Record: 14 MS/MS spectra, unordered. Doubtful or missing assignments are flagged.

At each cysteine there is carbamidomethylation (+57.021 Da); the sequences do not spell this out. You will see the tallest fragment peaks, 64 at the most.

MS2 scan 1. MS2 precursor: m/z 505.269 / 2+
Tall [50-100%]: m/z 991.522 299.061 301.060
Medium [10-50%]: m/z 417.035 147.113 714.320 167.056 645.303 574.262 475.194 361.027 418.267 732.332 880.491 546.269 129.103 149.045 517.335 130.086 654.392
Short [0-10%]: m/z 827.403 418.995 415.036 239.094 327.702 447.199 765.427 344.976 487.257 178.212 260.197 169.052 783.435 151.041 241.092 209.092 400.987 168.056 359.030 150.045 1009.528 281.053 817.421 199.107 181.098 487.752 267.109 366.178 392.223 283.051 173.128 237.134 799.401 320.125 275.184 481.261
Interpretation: EPEHVASIK [99%]
Cleavages seen: 7 of 8
Neutral mass: 1008.523 Da
Fragment ions:
* 129.10 = y1-H2O
* 130.09 = y1-NH3
* 147.11 = y1
* 199.11 = a2
* 209.09 = b2-H2O
* 260.20 = y2
* 327.70 = y6 2+
* 366.18 = int. EHV
* 392.22 = y7 2+
* 418.27 = y4
* 475.19 = b4-H2O
* 517.34 = y5
* 574.26 = b5-H2O
* 645.30 = b6-H2O
* 654.39 = y6
* 732.33 = b7-H2O
* 765.43 = y7-H2O
* 783.44 = y7
* 880.49 = y8
* 1009.53 = parent

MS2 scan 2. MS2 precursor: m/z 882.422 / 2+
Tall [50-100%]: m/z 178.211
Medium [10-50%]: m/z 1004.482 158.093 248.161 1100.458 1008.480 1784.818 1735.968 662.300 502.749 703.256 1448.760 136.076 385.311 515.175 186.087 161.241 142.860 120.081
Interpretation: unassigned
Neutral mass: 1762.829 Da

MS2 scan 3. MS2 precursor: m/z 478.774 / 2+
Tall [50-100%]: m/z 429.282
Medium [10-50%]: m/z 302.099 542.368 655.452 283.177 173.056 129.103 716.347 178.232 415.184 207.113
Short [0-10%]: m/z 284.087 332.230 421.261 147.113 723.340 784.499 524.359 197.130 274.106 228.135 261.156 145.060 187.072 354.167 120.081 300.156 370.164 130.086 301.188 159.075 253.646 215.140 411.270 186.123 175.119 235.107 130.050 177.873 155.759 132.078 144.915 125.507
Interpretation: no peptide assigned
Neutral mass: 955.533 Da

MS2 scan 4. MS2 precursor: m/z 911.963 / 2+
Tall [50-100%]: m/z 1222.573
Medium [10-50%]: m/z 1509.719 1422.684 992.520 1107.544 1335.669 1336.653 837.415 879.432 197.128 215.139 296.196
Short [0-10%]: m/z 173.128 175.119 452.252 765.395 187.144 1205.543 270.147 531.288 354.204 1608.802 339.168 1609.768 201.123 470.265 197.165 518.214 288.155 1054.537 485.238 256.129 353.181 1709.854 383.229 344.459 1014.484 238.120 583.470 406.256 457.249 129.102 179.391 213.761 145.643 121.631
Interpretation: no confident match
Neutral mass: 1821.911 Da

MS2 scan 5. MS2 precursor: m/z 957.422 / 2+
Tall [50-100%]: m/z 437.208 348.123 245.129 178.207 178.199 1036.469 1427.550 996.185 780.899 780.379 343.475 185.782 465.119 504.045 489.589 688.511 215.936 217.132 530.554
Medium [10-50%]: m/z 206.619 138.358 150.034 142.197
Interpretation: unassigned
Neutral mass: 1912.829 Da

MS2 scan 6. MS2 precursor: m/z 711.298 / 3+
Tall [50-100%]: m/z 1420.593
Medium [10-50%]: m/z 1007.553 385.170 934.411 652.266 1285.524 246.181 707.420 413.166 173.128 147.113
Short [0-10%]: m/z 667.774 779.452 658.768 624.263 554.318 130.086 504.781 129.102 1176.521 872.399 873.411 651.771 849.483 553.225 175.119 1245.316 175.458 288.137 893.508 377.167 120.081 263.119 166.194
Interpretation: no reliable match
Neutral mass: 2130.872 Da

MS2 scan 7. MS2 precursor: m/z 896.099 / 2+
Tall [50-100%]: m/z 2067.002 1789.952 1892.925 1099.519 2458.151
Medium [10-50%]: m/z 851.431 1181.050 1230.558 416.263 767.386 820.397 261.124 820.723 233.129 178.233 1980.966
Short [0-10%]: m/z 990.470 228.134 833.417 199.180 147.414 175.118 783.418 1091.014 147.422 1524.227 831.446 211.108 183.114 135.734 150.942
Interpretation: unidentified
Neutral mass: 1790.183 Da

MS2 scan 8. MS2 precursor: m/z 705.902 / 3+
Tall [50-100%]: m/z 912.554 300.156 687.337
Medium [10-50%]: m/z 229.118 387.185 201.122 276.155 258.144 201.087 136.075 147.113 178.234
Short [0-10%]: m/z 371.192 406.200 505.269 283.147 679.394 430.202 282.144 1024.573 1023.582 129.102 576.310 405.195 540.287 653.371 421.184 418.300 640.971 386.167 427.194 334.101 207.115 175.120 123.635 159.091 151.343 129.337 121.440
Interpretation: unknown
Neutral mass: 2114.684 Da

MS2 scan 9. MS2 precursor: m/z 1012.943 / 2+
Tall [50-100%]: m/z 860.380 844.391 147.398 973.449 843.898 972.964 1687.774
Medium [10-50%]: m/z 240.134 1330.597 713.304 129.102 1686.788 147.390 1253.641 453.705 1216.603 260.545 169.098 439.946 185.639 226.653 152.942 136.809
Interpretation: no peptide assigned
Neutral mass: 2023.871 Da

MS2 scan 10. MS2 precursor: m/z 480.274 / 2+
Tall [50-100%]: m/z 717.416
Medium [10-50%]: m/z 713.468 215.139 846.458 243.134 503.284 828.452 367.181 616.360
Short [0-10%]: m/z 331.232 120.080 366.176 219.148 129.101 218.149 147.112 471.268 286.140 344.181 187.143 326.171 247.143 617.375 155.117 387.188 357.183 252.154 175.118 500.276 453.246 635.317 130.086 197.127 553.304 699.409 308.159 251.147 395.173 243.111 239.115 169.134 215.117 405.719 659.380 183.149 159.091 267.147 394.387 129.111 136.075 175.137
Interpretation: IETIGDLAK [98%]
Cleavages seen: 7 of 8
Neutral mass: 958.533 Da
Fragment ions:
* 129.10 = y1-H2O
* 130.09 = y1-NH3
* 147.11 = y1
* 215.12 = y4-NH3 2+
* 215.14 = a2
* 218.15 = y2
* 243.13 = b2
* 286.14 = int. IGD
* 326.17 = b3-H2O
* 331.23 = y3
* 344.18 = b3
* 387.19 = int. TIGD
* 471.27 = parent-H2O 2+
* 503.28 = y5
* 616.36 = y6
* 699.41 = y7-H2O
* 717.42 = y7
* 828.45 = y8-H2O
* 846.46 = y8

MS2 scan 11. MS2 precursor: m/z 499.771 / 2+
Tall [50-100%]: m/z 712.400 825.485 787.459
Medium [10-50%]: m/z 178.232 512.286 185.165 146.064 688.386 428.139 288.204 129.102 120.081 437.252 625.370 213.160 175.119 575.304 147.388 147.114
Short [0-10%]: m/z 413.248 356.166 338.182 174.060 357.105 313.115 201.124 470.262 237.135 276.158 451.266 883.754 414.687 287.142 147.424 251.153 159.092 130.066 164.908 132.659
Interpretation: (ac)-MISLHVEK [95%]
Cleavages seen: 6 of 7
Neutral mass: 997.527 Da
Fragment ions:
* 129.10 = y1-H2O
* 146.06 = a1
* 147.11 = y1
* 174.06 = b1
* 201.12 = int. IS
* 237.14 = int. HV
* 251.15 = int. LH
* 276.16 = y2
* 287.14 = b2
* 338.18 = int. SLH
* 356.17 = b3-H2O
* 413.25 = y7 2+
* 437.25 = int. SLHV
* 451.27 = int. ISLH
* 512.29 = y4
* 625.37 = y5
* 712.40 = y6
* 825.49 = y7

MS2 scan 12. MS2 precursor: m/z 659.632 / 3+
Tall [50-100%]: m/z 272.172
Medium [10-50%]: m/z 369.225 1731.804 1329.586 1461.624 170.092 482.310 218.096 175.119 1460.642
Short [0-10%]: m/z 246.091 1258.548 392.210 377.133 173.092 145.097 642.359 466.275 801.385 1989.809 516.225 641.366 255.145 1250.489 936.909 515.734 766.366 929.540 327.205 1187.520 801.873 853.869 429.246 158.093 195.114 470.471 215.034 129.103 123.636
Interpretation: no peptide assigned
Neutral mass: 1975.874 Da

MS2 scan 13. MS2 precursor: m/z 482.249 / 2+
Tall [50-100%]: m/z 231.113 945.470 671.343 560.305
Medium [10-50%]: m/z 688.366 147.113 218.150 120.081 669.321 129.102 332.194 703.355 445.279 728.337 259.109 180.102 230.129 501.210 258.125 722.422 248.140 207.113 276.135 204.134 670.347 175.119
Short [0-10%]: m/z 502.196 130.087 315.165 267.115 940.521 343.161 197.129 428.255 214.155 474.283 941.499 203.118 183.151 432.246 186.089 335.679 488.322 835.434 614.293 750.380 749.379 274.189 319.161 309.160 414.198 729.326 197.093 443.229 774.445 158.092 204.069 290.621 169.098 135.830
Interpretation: QFQDLNAK [99%]
Cleavages seen: 7 of 7
Neutral mass: 962.483 Da
Fragment ions:
* 120.08 = F immonium
* 129.10 = y1-H2O
* 130.09 = y1-NH3
* 147.11 = y1
* 158.09 = int. NA-CO
* 186.09 = int. NA
* 218.15 = y2
* 248.14 = a2
* 258.13 = b2-H2O
* 259.11 = b2-NH3
* 276.14 = b2
* 315.17 = y3-NH3
* 332.19 = y3
* 335.68 = y6-H2O 2+
* 343.16 = int. DLN
* 414.20 = int. DLNA
* 428.26 = y4-NH3
* 445.28 = y4
* 501.21 = b4-H2O
* 502.20 = b4-NH3
* 560.31 = y5
* 614.29 = b5-H2O
* 670.35 = y6-H2O
* 671.34 = y6-NH3
* 688.37 = y6
* 728.34 = b6-H2O
* 729.33 = b6-NH3
* 835.43 = y7

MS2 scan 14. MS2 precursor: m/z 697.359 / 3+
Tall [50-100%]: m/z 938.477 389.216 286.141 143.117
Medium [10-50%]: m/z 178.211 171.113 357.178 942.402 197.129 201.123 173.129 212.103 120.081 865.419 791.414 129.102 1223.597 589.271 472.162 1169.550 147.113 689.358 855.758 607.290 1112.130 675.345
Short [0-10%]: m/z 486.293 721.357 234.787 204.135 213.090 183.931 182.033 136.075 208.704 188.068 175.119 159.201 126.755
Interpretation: unidentified
Neutral mass: 2089.055 Da

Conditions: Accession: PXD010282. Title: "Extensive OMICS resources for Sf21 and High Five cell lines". The study's record names Spodoptera frugiperda and Trichoplusia ni. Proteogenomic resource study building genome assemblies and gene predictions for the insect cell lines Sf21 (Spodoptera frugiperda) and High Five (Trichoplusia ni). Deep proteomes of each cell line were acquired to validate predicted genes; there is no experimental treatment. The proteins were cleaved with trypsin. Note that fragments of known charge are reported as if singly charged.